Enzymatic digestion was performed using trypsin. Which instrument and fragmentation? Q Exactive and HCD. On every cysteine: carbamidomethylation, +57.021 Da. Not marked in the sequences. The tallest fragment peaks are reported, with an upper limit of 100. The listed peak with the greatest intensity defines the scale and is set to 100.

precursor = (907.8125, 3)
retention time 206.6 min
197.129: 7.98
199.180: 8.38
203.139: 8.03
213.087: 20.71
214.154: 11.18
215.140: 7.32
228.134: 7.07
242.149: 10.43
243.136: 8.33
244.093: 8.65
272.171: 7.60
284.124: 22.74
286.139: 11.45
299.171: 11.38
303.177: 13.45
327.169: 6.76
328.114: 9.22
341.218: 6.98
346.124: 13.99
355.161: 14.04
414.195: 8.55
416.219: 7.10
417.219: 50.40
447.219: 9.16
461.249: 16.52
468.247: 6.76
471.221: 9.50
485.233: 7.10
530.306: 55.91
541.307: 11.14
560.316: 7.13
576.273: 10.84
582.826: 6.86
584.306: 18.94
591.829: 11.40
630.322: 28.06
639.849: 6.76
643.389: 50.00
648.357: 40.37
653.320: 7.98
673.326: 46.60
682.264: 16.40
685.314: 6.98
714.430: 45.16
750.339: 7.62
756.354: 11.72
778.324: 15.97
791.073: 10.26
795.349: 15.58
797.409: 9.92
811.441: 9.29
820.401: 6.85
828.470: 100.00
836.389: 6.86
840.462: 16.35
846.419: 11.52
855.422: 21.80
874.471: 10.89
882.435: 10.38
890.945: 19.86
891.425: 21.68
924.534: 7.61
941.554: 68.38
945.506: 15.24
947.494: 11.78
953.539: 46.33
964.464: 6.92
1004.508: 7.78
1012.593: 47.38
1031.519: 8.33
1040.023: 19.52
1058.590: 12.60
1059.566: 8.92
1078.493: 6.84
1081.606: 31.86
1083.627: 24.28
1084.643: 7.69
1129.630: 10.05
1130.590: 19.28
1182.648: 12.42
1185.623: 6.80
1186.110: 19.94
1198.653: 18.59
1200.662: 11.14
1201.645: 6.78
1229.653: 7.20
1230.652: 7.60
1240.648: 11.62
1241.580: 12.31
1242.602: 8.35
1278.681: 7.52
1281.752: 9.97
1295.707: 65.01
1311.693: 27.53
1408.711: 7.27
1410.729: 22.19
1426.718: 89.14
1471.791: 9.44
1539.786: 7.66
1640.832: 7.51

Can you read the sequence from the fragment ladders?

Charge 3+ and m/z 907.8125 put the neutral mass of the precursor at 2720.416 Da.

y series, read from the C-terminus, beginning at water plus a proton (19.018):
y2 303.177: +284.159 = a gap that could be Q + R
y3 417.219: +114.042 = N
y4 530.306: +113.087 = L/I
y5 643.389: +113.083 = L/I
y6 714.430: +71.041 = A
y7 828.470: +114.040 = N
y8 941.554: +113.084 = L/I
y9 1012.593: +71.039 = A
y10 1083.627: +71.034 = A
y11 1198.653: +115.026 = D
y12 1295.707: +97.054 = P
y13 1410.729: +115.022 = D
y14 1539.786: +129.057 = E
y15 1640.832: +101.046 = T
Between the last y ion and the whole peptide (MH+): 1080.59 = a gap of unknown composition

b series, reading in from the N-terminus, initial value a proton (1.007):
b? 630.322: +629.315 = a gap of unknown composition
b? 840.462: +210.140 = a gap that could be L/I + P
b? 953.539: +113.077 = L/I
b? 1081.606: +128.067 = Q
b? 1182.648: +101.042 = T
b? 1311.693: +129.045 = E
b? 1426.718: +115.025 = D

Combined: [629.315 Da][210.140 Da]LQTEDPDAALNALLN[284.159 Da]. These steps give only the mass of each gap. Mass does not tell L from I, so L stands for either.

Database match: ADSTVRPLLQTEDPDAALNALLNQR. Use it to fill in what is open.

- ADSTVR: calculated 629.313, observed 629.315
- PL: calculated 210.137, observed 210.140
- QR: calculated 284.160, observed 284.159
Whole peptide: calculated 2720.409 Da, measured 2720.416.

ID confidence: 0.99
What each peak is: 213.09: int. DP, 214.15: int. LQ-CO, 228.13: int. LN, 242.15: int. LQ, 284.12: int. PDA, 299.17: int. ALN, 303.18: y2, 328.11: int. DPD, 341.22: int. LLN, 346.12: int. TED, 355.16: int. PDAA, 417.22: y3, 468.25: int. PDAAL, 530.31: y4, 541.31: b10 2+, 582.83: b11-H2O 2+, 591.83: b11 2+, 630.32: b6, 639.85: y12-NH3 2+, 643.39: y5, 648.36: y12 2+, 714.43: y6, 811.44: y7-NH3, 828.47: y7, 840.46: b8, 846.42: b16-H2O 2+, 855.42: b16 2+, 882.44: b17-NH3 2+, 890.95: b17 2+, 924.53: y8-NH3, 941.55: y8, 947.49: b18 2+, 953.54: b9, 1004.51: b19 2+, 1012.59: y9, 1031.52: b20-NH3 2+, 1040.02: b20 2+, 1081.61: b10, 1083.63: y10, 1182.65: b11, 1198.65: y11, 1278.68: y12-NH3, 1295.71: y12, 1311.69: b12, 1408.71: b13-H2O, 1410.73: y13, 1426.72: b13, 1539.79: y14, 1640.83: y15